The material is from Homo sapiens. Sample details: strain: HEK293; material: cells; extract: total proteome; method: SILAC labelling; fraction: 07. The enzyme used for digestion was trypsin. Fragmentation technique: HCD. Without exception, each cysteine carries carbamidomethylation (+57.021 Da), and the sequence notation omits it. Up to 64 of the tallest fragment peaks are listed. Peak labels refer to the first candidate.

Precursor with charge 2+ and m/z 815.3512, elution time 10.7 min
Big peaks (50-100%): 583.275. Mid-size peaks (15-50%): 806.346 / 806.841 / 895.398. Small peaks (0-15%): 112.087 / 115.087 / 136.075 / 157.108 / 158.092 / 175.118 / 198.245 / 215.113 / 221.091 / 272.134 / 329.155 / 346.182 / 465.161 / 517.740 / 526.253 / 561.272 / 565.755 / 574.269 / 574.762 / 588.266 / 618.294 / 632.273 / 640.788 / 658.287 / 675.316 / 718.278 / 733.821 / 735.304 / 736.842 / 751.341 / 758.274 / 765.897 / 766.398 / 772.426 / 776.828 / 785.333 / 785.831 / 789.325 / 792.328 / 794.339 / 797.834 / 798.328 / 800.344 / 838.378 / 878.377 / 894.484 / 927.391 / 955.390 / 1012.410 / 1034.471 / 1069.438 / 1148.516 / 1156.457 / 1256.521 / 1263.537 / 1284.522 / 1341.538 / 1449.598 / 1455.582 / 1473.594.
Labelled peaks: 112.087 imm(R-NH3); 136.075 imm(Y); 157.108 y1-H2O; 158.092 y1-NH3; 175.118 y1; 215.113 y2-NH3; 221.091 b2; 272.134 y3-NH3; 329.155 y4-NH3; 346.182 y4; 465.161 b4; 517.740 y11-NH3++; 526.253 y11++; 561.272 y6; 574.269 y12-H2O++; 574.762 y12-NH3++; 583.275 y12++; 618.294 y7; 632.273 y13-NH3++; 640.788 y13++; 658.287 y8-NH3; 675.316 y8; 718.278 b6-NH3; 733.821 y15++; 735.304 b6; 792.328 b7; 806.346 precursor-H2O++; 806.841 precursor-NH3++; 838.378 y9; 878.377 y10-NH3; 895.398 y10; 927.391 a8; 955.390 b8; 1012.410 b9; 1034.471 y11-NH3; 1069.438 b10; 1148.516 y12-NH3; 1156.457 b11; 1256.521 a12; 1263.537 y13-NH3; 1284.522 b12; 1341.538 b13; 1449.598 y15-NH3; 1455.582 b15
Sequence: YGEDNRGYGGSQGGGR (99%)
Modifications: none; Calculated mass: 1628.6928 Da; Explained intensity: 85%; Bonds covered: 14 of 15; Species: Homo sapiens; Measured neutral mass: 1628.688 Da; Stretches of unproven order: none